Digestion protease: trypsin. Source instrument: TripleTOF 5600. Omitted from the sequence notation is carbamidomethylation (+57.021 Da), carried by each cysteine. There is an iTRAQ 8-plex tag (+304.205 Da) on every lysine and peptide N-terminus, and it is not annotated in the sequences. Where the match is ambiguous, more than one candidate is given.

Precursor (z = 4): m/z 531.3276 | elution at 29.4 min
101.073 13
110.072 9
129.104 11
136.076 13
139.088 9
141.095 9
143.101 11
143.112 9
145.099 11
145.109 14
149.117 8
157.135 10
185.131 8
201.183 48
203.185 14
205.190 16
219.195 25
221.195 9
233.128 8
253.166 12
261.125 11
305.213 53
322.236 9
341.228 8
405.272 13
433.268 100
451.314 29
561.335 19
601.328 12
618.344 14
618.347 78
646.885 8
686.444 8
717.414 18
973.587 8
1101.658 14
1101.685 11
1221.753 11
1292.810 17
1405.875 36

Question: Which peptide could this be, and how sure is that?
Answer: QQGVLALRPYLQK
Probability: 99%
Not ruled out: none found

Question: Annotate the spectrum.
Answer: 136.076 imm Y, 305.213 cleaved tag, 341.228 int. ALR, 405.272 a1, 433.268 b1, 451.314 y1, 618.347 b3, 717.414 b4, 1221.753 y7, 1405.875 y9

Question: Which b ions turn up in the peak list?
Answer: b1, b3 and b4.